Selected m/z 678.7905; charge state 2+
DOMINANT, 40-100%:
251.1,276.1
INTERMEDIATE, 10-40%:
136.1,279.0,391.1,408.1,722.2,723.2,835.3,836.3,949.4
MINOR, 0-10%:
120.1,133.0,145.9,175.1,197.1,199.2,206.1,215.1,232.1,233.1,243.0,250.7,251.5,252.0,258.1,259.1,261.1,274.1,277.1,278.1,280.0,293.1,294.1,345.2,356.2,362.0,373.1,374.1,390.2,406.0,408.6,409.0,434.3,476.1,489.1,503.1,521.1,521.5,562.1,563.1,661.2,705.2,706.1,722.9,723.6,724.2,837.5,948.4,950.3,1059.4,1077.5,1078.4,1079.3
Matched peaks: 175.1 [y1 +R] | 276.1 [y2 +T] | 391.1 [y3 +N(+0.98)] | 563.1 [y5 +GD] | 723.2 [y6 +C(+57.02)] | 362.0 [y6^2+] | 836.3 [y7 +L] | 949.4 [y8 +L] | 1078.4 [y9 +E] | 279.0 [b2 +DY] | 408.1 [b3 +E] | 521.1 [b4 +L] | 258.1 [y2-18] | 259.1 [y2-17] | 373.1 [y3-18] | 489.1 [y4-17] | 705.2 [y6-18] | 706.1 [y6-17] | 390.2 [b3-18] | 503.1 [b4-18] | 948.4 [b8-18] | 251.1 [a2] | 136.1 [imm Y] | 950.3 [y8 13C] | 1079.3 [y9 13C]
Rank 1: DYELLC(+57.02)GDN(+0.98)TR, 99%
Intensity explained: 75%
Bonds covered: 8 of 10
Observed mass: 1355.566 Da

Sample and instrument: Digested with trypsin. Precursors were fragmented using HCD. Low-resolution MS/MS; allow 0.5 m/z on fragment masses.